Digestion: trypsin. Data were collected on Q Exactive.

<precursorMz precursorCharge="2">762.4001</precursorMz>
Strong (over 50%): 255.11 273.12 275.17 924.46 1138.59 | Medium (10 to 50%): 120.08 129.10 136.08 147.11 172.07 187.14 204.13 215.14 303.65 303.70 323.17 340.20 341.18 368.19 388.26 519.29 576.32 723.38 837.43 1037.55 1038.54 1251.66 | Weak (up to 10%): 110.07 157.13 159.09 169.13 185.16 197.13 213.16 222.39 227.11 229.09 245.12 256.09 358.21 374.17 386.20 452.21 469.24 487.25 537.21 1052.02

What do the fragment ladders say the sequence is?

For the precursor at m/z 762.4001 in charge state 2+, the neutral mass is 1522.786 Da.

y series (read from the C-terminus; start 19.018, water plus a proton):
y1 147.11: +128.09 = K
y2 204.13: +57.02 = G
y3 275.17: +71.04 = A
y4 388.26: +113.09 = L/I
y5 519.29: +131.03 = M
y6 576.32: +57.03 = G
y7 723.38: +147.06 = F
y8 837.43: +114.05 = N
y9 924.46: +87.03 = S
y10 1037.55: +113.09 = L/I
y11 1138.59: +101.04 = T
y12 1251.66: +113.07 = L/I
MH+ - last y ion: 272.13 = a gap of unknown composition

Start at 1.007 (a proton) and follow the b series from the N-terminus:
b2 172.07: +171.06 = a gap, perhaps G + N
b3 273.12: +101.05 = T
b4 386.20: +113.08 = L/I
b5 487.25: +101.05 = T

What the steps support is <171.06>TLTLSNFGMLAGK; they leave the rest open. Any L could be I.

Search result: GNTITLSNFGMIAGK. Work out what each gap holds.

The gap of 171.06 is GN, calculated 171.064.
The whole peptide comes to 1522.781 Da, against 1522.786 measured.

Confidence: 99%
Fragment annotation:
147.11 y_1 +K
204.13 y_2 +G
275.17 y_3 +A
388.26 y_4 +I
519.29 y_5 +M
576.32 y_6 +G
723.38 y_7 +F
837.43 y_8 +N
924.46 y_9 +S
1037.55 y_10 +L
1138.59 y_11 +T
1251.66 y_12 +I
172.07 b_2 +GN
273.12 b_3 +T
386.20 b_4 +I
487.25 b_5 +T
129.10 y_1-H2O
255.11 b_3-H2O
256.09 b_3-NH3
368.19 b_4-H2O
469.24 b_5-H2O
245.12 a_3
358.21 a_4
187.14 internal-TI-CO
197.13 internal-TI-H2O
215.14 internal-TI
120.08 F immonium